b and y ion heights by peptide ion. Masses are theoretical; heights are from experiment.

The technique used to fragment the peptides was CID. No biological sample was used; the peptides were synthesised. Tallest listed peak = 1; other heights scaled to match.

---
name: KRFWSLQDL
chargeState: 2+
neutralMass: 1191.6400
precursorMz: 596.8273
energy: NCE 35
ms2:
  - {mz: 247.1288, intensity: 0.029, ann: "y2"}
  - {mz: 285.2033, intensity: 0.025, ann: "b2"}
  - {mz: 353.1952, intensity: 0.012, ann: "b5^2"}
  - {mz: 375.1874, intensity: 0.034, ann: "y3"}
  - {mz: 409.7372, intensity: 0.024, ann: "b6^2"}
  - {mz: 432.2718, intensity: 0.012, ann: "b3"}
  - {mz: 473.7665, intensity: 0.129, ann: "b7^2"}
  - {mz: 488.2715, intensity: 0.015, ann: "y4"}
  - {mz: 531.2800, intensity: 1.000, ann: "b8^2"}
  - {mz: 532.7798, intensity: 0.004, ann: "y8^2"}
  - {mz: 575.3035, intensity: 0.025, ann: "y5"}
  - {mz: 618.3511, intensity: 0.093, ann: "b4"}
  - {mz: 705.3831, intensity: 0.030, ann: "b5"}
  - {mz: 761.3828, intensity: 0.009, ann: "y6"}
  - {mz: 818.4672, intensity: 0.151, ann: "b6"}
  - {mz: 908.4512, intensity: 0.014, ann: "y7"}
  - {mz: 946.5258, intensity: 0.072, ann: "b7"}
  - {mz: 1061.5527, intensity: 0.007, ann: "b8"}
  - {mz: 1064.5524, intensity: 0.024, ann: "y8"}

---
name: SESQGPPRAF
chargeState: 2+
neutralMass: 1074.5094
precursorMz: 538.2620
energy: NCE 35
ms2:
  - {mz: 166.0863, intensity: 0.043, ann: "y1"}
  - {mz: 217.0819, intensity: 0.301, ann: "b2"}
  - {mz: 237.1234, intensity: 0.082, ann: "y2"}
  - {mz: 294.1686, intensity: 0.029, ann: "y5^2"}
  - {mz: 304.1139, intensity: 0.111, ann: "b3"}
  - {mz: 322.6794, intensity: 0.011, ann: "y6^2"}
  - {mz: 386.7086, intensity: 0.084, ann: "y7^2"}
  - {mz: 393.2245, intensity: 0.137, ann: "y3"}
  - {mz: 420.2039, intensity: 0.050, ann: "b8^2"}
  - {mz: 430.2247, intensity: 0.571, ann: "y8^2"}
  - {mz: 432.1725, intensity: 0.204, ann: "b4"}
  - {mz: 455.7225, intensity: 0.383, ann: "b9^2"}
  - {mz: 489.1940, intensity: 0.361, ann: "b5"}
  - {mz: 490.2773, intensity: 0.165, ann: "y4"}
  - {mz: 494.7460, intensity: 0.023, ann: "y9^2"}
  - {mz: 586.2467, intensity: 0.026, ann: "b6"}
  - {mz: 587.3300, intensity: 0.931, ann: "y5"}
  - {mz: 644.3515, intensity: 1.000, ann: "y6"}
  - {mz: 683.2995, intensity: 0.038, ann: "b7"}
  - {mz: 772.4100, intensity: 0.146, ann: "y7"}
  - {mz: 839.4006, intensity: 0.135, ann: "b8"}
  - {mz: 859.4421, intensity: 0.301, ann: "y8"}
  - {mz: 910.4377, intensity: 0.061, ann: "b9"}

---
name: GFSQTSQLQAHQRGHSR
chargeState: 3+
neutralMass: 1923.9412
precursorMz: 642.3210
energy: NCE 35
ms2:
  - {mz: 200.1086, intensity: 0.002, ann: "y3^2"}
  - {mz: 205.0972, intensity: 0.023, ann: "b2"}
  - {mz: 262.1510, intensity: 0.010, ann: "y2"}
  - {mz: 292.1292, intensity: 0.028, ann: "b3"}
  - {mz: 306.6699, intensity: 0.006, ann: "y5^2"}
  - {mz: 370.6992, intensity: 0.034, ann: "y6^2"}
  - {mz: 399.2099, intensity: 0.007, ann: "y3"}
  - {mz: 420.1878, intensity: 0.010, ann: "b4"}
  - {mz: 439.2286, intensity: 0.063, ann: "y7^2"}
  - {mz: 456.2314, intensity: 0.011, ann: "y4"}
  - {mz: 474.7472, intensity: 0.106, ann: "y8^2"}
  - {mz: 521.2354, intensity: 0.038, ann: "b5"}
  - {mz: 593.2860, intensity: 0.039, ann: "b11^2"}
  - {mz: 608.2675, intensity: 0.030, ann: "b6"}
  - {mz: 612.3325, intensity: 0.056, ann: "y5"}
  - {mz: 657.3153, intensity: 0.005, ann: "b12^2"}
  - {mz: 659.3478, intensity: 0.132, ann: "y11^2"}
  - {mz: 702.8638, intensity: 0.687, ann: "y12^2"}
  - {mz: 735.3658, intensity: 0.023, ann: "b13^2"}
  - {mz: 736.3260, intensity: 0.029, ann: "b7"}
  - {mz: 740.3911, intensity: 0.006, ann: "y6"}
  - {mz: 753.3876, intensity: 1.000, ann: "y13^2"}
  - {mz: 763.8766, intensity: 0.005, ann: "b14^2"}
  - {mz: 817.4169, intensity: 0.432, ann: "y14^2"}
  - {mz: 832.4060, intensity: 0.037, ann: "b15^2"}
  - {mz: 849.4101, intensity: 0.024, ann: "b8"}
  - {mz: 860.9329, intensity: 0.795, ann: "y15^2"}
  - {mz: 875.9221, intensity: 0.021, ann: "b16^2"}
  - {mz: 877.4500, intensity: 0.011, ann: "y7"}
  - {mz: 934.4672, intensity: 0.002, ann: "y16^2"}
  - {mz: 948.4871, intensity: 0.002, ann: "y8"}
  - {mz: 977.4687, intensity: 0.008, ann: "b9"}
  - {mz: 1048.5059, intensity: 0.006, ann: "b10"}
  - {mz: 1076.5457, intensity: 0.001, ann: "y9"}
  - {mz: 1185.5647, intensity: 0.009, ann: "b11"}
  - {mz: 1189.6298, intensity: 0.001, ann: "y10"}
  - {mz: 1313.6233, intensity: 0.001, ann: "b12"}

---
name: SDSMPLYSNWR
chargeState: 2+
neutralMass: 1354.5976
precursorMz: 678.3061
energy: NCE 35
ms2:
  - {mz: 203.0663, intensity: 0.014, ann: "b2"}
  - {mz: 290.0983, intensity: 0.109, ann: "b3"}
  - {mz: 361.1983, intensity: 0.023, ann: "y2"}
  - {mz: 363.1719, intensity: 0.001, ann: "y5^2"}
  - {mz: 419.7140, intensity: 0.002, ann: "y6^2"}
  - {mz: 421.1388, intensity: 0.072, ann: "b4"}
  - {mz: 468.2403, intensity: 0.205, ann: "y7^2"}
  - {mz: 475.2412, intensity: 0.039, ann: "y3"}
  - {mz: 518.1915, intensity: 0.008, ann: "b5"}
  - {mz: 533.7606, intensity: 0.046, ann: "y8^2"}
  - {mz: 562.2732, intensity: 0.192, ann: "y4"}
  - {mz: 577.2766, intensity: 0.048, ann: "y9^2"}
  - {mz: 631.2756, intensity: 0.047, ann: "b6"}
  - {mz: 725.3365, intensity: 0.111, ann: "y5"}
  - {mz: 794.3389, intensity: 0.087, ann: "b7"}
  - {mz: 838.4206, intensity: 0.032, ann: "y6"}
  - {mz: 881.3710, intensity: 0.018, ann: "b8"}
  - {mz: 935.4734, intensity: 1.000, ann: "y7"}
  - {mz: 995.4139, intensity: 0.015, ann: "b9"}
  - {mz: 1066.5139, intensity: 0.019, ann: "y8"}
  - {mz: 1153.5459, intensity: 0.018, ann: "y9"}
  - {mz: 1181.4932, intensity: 0.008, ann: "b10"}
  - {mz: 1268.5729, intensity: 0.001, ann: "y10"}

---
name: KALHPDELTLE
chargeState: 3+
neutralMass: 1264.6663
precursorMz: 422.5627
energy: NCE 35
ms2:
  - {mz: 148.0604, intensity: 0.113, ann: "y1"}
  - {mz: 157.1153, intensity: 0.001, ann: "b3^2"}
  - {mz: 200.1394, intensity: 0.001, ann: "b2"}
  - {mz: 261.1445, intensity: 0.048, ann: "y2"}
  - {mz: 274.1712, intensity: 0.001, ann: "b5^2"}
  - {mz: 313.2234, intensity: 0.001, ann: "b3"}
  - {mz: 331.6847, intensity: 0.001, ann: "b6^2"}
  - {mz: 362.1922, intensity: 0.004, ann: "y3"}
  - {mz: 396.2060, intensity: 0.004, ann: "b7^2"}
  - {mz: 450.2823, intensity: 0.003, ann: "b4"}
  - {mz: 452.7480, intensity: 0.019, ann: "b8^2"}
  - {mz: 475.2762, intensity: 0.001, ann: "y4"}
  - {mz: 477.2324, intensity: 0.006, ann: "y8^2"}
  - {mz: 503.2718, intensity: 0.174, ann: "b9^2"}
  - {mz: 547.3351, intensity: 0.001, ann: "b5"}
  - {mz: 559.8138, intensity: 1.000, ann: "b10^2"}
  - {mz: 569.2930, intensity: 0.008, ann: "y10^2"}
  - {mz: 604.3188, intensity: 0.001, ann: "y5"}
  - {mz: 662.3621, intensity: 0.001, ann: "b6"}
  - {mz: 719.3458, intensity: 0.001, ann: "y6"}
  - {mz: 791.4046, intensity: 0.001, ann: "b7"}
  - {mz: 816.3986, intensity: 0.001, ann: "y7"}
  - {mz: 904.4887, intensity: 0.001, ann: "b8"}
  - {mz: 1005.5364, intensity: 0.004, ann: "b9"}

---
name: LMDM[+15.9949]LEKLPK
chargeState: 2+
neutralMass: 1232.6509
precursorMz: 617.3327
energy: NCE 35
ms2:
  - {mz: 244.1656, intensity: 0.485, ann: "y2"}
  - {mz: 245.1318, intensity: 0.086, ann: "b2"}
  - {mz: 357.2496, intensity: 0.202, ann: "y3"}
  - {mz: 360.1588, intensity: 0.107, ann: "b3"}
  - {mz: 364.2393, intensity: 0.020, ann: "y6^2"}
  - {mz: 437.7570, intensity: 0.141, ann: "y7^2"}
  - {mz: 439.2115, intensity: 0.011, ann: "b7^2"}
  - {mz: 485.3446, intensity: 0.339, ann: "y4"}
  - {mz: 495.2704, intensity: 0.436, ann: "y8^2"}
  - {mz: 495.7536, intensity: 0.184, ann: "b8^2"}
  - {mz: 507.1942, intensity: 0.070, ann: "b4"}
  - {mz: 544.2800, intensity: 0.093, ann: "b9^2"}
  - {mz: 560.7906, intensity: 0.340, ann: "y9^2"}
  - {mz: 620.2783, intensity: 0.024, ann: "b5"}
  - {mz: 727.4713, intensity: 0.154, ann: "y6"}
  - {mz: 749.3208, intensity: 0.222, ann: "b6"}
  - {mz: 874.5067, intensity: 0.147, ann: "y7"}
  - {mz: 877.4158, intensity: 0.180, ann: "b7"}
  - {mz: 989.5336, intensity: 0.358, ann: "y8"}
  - {mz: 990.4999, intensity: 1.000, ann: "b8"}
  - {mz: 1087.5526, intensity: 0.072, ann: "b9"}
  - {mz: 1120.5741, intensity: 0.022, ann: "y9"}

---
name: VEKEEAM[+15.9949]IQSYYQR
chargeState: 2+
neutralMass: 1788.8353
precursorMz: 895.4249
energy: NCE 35
ms2:
  - {mz: 303.1775, intensity: 0.033, ann: "y2"}
  - {mz: 357.2133, intensity: 0.024, ann: "b3"}
  - {mz: 417.1891, intensity: 0.001, ann: "b7^2"}
  - {mz: 466.2408, intensity: 0.192, ann: "y3"}
  - {mz: 479.2431, intensity: 0.003, ann: "y7^2"}
  - {mz: 486.2558, intensity: 0.162, ann: "b4"}
  - {mz: 552.7607, intensity: 0.002, ann: "y8^2"}
  - {mz: 581.2764, intensity: 0.005, ann: "b10^2"}
  - {mz: 588.2793, intensity: 0.003, ann: "y9^2"}
  - {mz: 615.2985, intensity: 0.127, ann: "b5"}
  - {mz: 629.3042, intensity: 0.176, ann: "y4"}
  - {mz: 662.8081, intensity: 0.004, ann: "b11^2"}
  - {mz: 686.3356, intensity: 0.133, ann: "b6"}
  - {mz: 716.3362, intensity: 0.594, ann: "y5"}
  - {mz: 717.3219, intensity: 0.159, ann: "y11^2"}
  - {mz: 744.3398, intensity: 0.005, ann: "b12^2"}
  - {mz: 781.3694, intensity: 1.000, ann: "y12^2"}
  - {mz: 808.3691, intensity: 0.008, ann: "b13^2"}
  - {mz: 833.3710, intensity: 0.095, ann: "b7"}
  - {mz: 844.3948, intensity: 0.640, ann: "y6"}
  - {mz: 845.8907, intensity: 0.282, ann: "y13^2"}
  - {mz: 946.4550, intensity: 0.181, ann: "b8"}
  - {mz: 957.4789, intensity: 0.367, ann: "y7"}
  - {mz: 1074.5135, intensity: 0.225, ann: "b9"}
  - {mz: 1104.5143, intensity: 0.271, ann: "y8"}
  - {mz: 1161.5457, intensity: 0.068, ann: "b10"}
  - {mz: 1175.5514, intensity: 0.373, ann: "y9"}
  - {mz: 1304.5940, intensity: 0.333, ann: "y10"}
  - {mz: 1324.6089, intensity: 0.132, ann: "b11"}
  - {mz: 1433.6366, intensity: 0.269, ann: "y11"}
  - {mz: 1487.6722, intensity: 0.055, ann: "b12"}
  - {mz: 1561.7316, intensity: 0.033, ann: "y12"}
  - {mz: 1615.7308, intensity: 0.068, ann: "b13"}
  - {mz: 1690.7742, intensity: 0.003, ann: "y13"}

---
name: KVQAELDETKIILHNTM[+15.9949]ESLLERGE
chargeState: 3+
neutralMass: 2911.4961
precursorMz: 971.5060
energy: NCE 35
ms2:
  - {mz: 302.1585, intensity: 0.020, ann: "y5^2"}
  - {mz: 335.2001, intensity: 0.006, ann: "b6^2"}
  - {mz: 356.2292, intensity: 0.144, ann: "b3"}
  - {mz: 361.1830, intensity: 0.085, ann: "y3"}
  - {mz: 402.2165, intensity: 0.014, ann: "y7^2"}
  - {mz: 427.2664, intensity: 0.032, ann: "b4"}
  - {mz: 457.2349, intensity: 0.026, ann: "b8^2"}
  - {mz: 466.7378, intensity: 0.027, ann: "y8^2"}
  - {mz: 490.2256, intensity: 0.159, ann: "y4"}
  - {mz: 540.2555, intensity: 0.073, ann: "y9^2"}
  - {mz: 556.3090, intensity: 0.153, ann: "b5"}
  - {mz: 590.7794, intensity: 0.085, ann: "y10^2"}
  - {mz: 603.3097, intensity: 0.146, ann: "y5"}
  - {mz: 628.3483, intensity: 0.117, ann: "b11^2"}
  - {mz: 669.3930, intensity: 0.201, ann: "b6"}
  - {mz: 684.8903, intensity: 0.240, ann: "b12^2"}
  - {mz: 716.3303, intensity: 0.380, ann: "y12^2"}
  - {mz: 716.3937, intensity: 0.380, ann: "y6"}
  - {mz: 741.4323, intensity: 0.185, ann: "b13^2"}
  - {mz: 772.8723, intensity: 0.164, ann: "y13^2"}
  - {mz: 784.4199, intensity: 0.319, ann: "b7"}
  - {mz: 803.4258, intensity: 0.383, ann: "y7"}
  - {mz: 809.9618, intensity: 0.606, ann: "b14^2"}
  - {mz: 829.4143, intensity: 0.219, ann: "y14^2"}
  - {mz: 866.9832, intensity: 0.354, ann: "b15^2"}
  - {mz: 885.9564, intensity: 0.262, ann: "y15^2"}
  - {mz: 913.4625, intensity: 0.327, ann: "b8"}
  - {mz: 917.5071, intensity: 0.240, ann: "b16^2"}
  - {mz: 932.4683, intensity: 0.325, ann: "y8"}
  - {mz: 950.0038, intensity: 0.131, ann: "y16^2"}
  - {mz: 1000.5277, intensity: 0.172, ann: "y17^2"}
  - {mz: 1014.5102, intensity: 0.237, ann: "b9"}
  - {mz: 1055.5460, intensity: 0.281, ann: "b18^2"}
  - {mz: 1065.0490, intensity: 0.322, ann: "y18^2"}
  - {mz: 1079.5038, intensity: 0.154, ann: "y9"}
  - {mz: 1122.5625, intensity: 0.344, ann: "y19^2"}
  - {mz: 1142.6052, intensity: 0.207, ann: "b10"}
  - {mz: 1155.6041, intensity: 0.203, ann: "b20^2"}
  - {mz: 1179.1045, intensity: 0.340, ann: "y20^2"}
  - {mz: 1180.5514, intensity: 0.339, ann: "y10"}
  - {mz: 1212.1461, intensity: 0.284, ann: "b21^2"}
  - {mz: 1243.6257, intensity: 0.422, ann: "y21^2"}
  - {mz: 1255.6892, intensity: 0.177, ann: "b11"}
  - {mz: 1276.6675, intensity: 0.196, ann: "b22^2"}
  - {mz: 1279.1443, intensity: 1.000, ann: "y22^2"}
  - {mz: 1294.5944, intensity: 0.629, ann: "y11"}
  - {mz: 1343.1736, intensity: 0.238, ann: "y23^2"}
  - {mz: 1354.7180, intensity: 0.048, ann: "b23^2"}
  - {mz: 1368.7733, intensity: 0.309, ann: "b12"}
  - {mz: 1383.2288, intensity: 0.134, ann: "b24^2"}
  - {mz: 1392.7079, intensity: 0.379, ann: "y24^2"}
  - {mz: 1431.6533, intensity: 0.252, ann: "y12"}
  - {mz: 1481.8574, intensity: 0.236, ann: "b13"}
  - {mz: 1544.7373, intensity: 0.143, ann: "y13"}
  - {mz: 1618.9163, intensity: 0.011, ann: "b14"}
  - {mz: 1657.8214, intensity: 0.073, ann: "y14"}
  - {mz: 1732.9592, intensity: 0.002, ann: "b15"}
  - {mz: 1899.0004, intensity: 0.006, ann: "y16"}
  - {mz: 2000.0481, intensity: 0.007, ann: "y17"}